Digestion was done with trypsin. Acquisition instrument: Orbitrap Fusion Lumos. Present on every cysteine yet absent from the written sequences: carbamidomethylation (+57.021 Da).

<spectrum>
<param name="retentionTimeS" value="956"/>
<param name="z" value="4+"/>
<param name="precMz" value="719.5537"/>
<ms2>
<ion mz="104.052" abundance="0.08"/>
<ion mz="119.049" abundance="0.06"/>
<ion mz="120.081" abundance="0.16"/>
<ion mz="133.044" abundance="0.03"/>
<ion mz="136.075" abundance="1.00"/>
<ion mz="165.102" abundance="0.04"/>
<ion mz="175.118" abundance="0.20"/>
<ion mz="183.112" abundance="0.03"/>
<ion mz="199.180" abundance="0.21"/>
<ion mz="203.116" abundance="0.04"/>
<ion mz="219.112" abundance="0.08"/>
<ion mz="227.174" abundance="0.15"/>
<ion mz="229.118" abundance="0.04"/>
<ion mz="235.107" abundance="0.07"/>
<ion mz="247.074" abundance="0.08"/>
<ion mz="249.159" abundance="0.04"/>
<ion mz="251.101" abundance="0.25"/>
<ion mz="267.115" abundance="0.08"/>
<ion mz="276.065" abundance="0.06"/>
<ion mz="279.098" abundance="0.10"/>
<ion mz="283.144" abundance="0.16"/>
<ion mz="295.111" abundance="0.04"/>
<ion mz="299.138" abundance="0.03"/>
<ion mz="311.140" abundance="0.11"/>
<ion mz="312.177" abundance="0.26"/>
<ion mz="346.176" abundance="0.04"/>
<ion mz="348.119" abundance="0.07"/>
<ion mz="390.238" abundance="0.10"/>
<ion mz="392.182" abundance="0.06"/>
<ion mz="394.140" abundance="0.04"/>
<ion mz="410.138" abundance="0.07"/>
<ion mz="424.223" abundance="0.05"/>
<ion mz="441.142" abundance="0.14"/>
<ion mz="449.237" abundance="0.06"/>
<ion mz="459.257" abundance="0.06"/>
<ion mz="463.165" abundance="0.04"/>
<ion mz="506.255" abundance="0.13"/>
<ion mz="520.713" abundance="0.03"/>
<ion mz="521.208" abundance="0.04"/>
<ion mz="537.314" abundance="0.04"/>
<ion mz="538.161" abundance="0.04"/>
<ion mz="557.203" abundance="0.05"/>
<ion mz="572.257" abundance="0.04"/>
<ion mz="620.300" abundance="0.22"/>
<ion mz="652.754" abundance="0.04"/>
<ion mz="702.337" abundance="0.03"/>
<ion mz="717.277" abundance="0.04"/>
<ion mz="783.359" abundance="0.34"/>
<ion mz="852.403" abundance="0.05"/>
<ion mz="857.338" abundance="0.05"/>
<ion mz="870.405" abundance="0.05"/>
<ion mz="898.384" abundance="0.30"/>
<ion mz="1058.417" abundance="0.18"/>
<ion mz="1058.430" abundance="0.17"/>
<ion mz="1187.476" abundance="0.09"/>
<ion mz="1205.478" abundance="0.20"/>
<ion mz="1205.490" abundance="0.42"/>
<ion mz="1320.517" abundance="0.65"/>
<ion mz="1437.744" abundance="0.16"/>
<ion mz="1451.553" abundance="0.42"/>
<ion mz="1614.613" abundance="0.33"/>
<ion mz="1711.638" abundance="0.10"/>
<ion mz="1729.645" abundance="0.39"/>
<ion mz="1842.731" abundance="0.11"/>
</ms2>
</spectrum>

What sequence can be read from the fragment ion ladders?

The precursor appears at m/z 719.5537 with charge 4+; its neutral mass is 2874.186 Da.

y ladder (C-terminus first), start = water + proton (19.018):
y1 175.118: +156.100 = R
y2 312.177: +137.059 = H
y3 449.237: +137.060 = H
y4 506.255: +57.018 = G
y5 620.300: +114.045 = N
y7 898.384: +278.084 = a gap (could be D + Y, or M + M(+15.99), in either order)
y8 1058.417: +160.033 = C(+57.02)
y9 1205.490: +147.073 = F
y10 1320.517: +115.027 = D
y11 1451.553: +131.036 = M
y12 1614.613: +163.060 = Y
y13 1729.645: +115.032 = D
y14 1842.731: +113.086 = L/I
Difference between MH+ and the last y ion: 1032.46 = a gap of unknown composition

For the b series, read from the N-terminus and start from a proton (1.007):
b2 227.174: +226.167 = a mass that would fit L/I + L/I
b3 390.238: +163.064 = Y
b(n) 870.405: +480.167 = a gap of unknown composition

Across the two ladders, b 870.405 to the complement of y 1842.731: 163.06 = Y

So far the sequence reads [226.167 Da]Y[480.167 Da]YLDYMDFC[278.084 Da]NGHHR, with masses in place of the unread parts. L stands for leucine or isoleucine, which have the same mass.

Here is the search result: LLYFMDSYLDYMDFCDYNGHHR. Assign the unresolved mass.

226.167: LL, 226.168 by calculation
480.167: FMDS, 480.168 by calculation
278.084: DY, 278.090 by calculation
The peptide's calculated mass is 2874.188 Da.

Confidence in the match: 99%
Fragment ions:
- 104.052: M immonium
- 120.081: F immonium
- 133.044: C(cam) immonium
- 136.075: Y immonium
- 175.118: y(1)
- 199.180: a(2)
- 227.174: b(2)
- 229.118: internal-LD
- 247.074: internal-MD
- 251.101: internal-SY
- 267.115: internal-YM-28
- 276.065: internal-CD
- 279.098: internal-DY
- 283.144: internal-YF-28
- 295.111: internal-YM
- 311.140: internal-YF
- 312.177: y(2)
- 390.238: b(3)
- 392.182: y(6)^2+
- 394.140: internal-FMD
- 410.138: internal-DYM
- 424.223: internal-LYF
- 449.237: y(3)
- 506.255: y(4)
- 520.713: y(8)-18^2+
- 521.208: y(8)-17^2+
- 538.161: internal-DFCD
- 557.203: internal-YFMD
- 620.300: y(5)
- 717.277: y(11)-18^2+
- 852.403: b(7)-18
- 870.405: b(7)
- 898.384: y(7)
- 1058.417: y(8)
- 1187.476: y(9)-18
- 1205.490: y(9)
- 1320.517: y(10)
- 1451.553: y(11)
- 1614.613: y(12)
- 1711.638: y(13)-18
- 1729.645: y(13)
- 1842.731: y(14)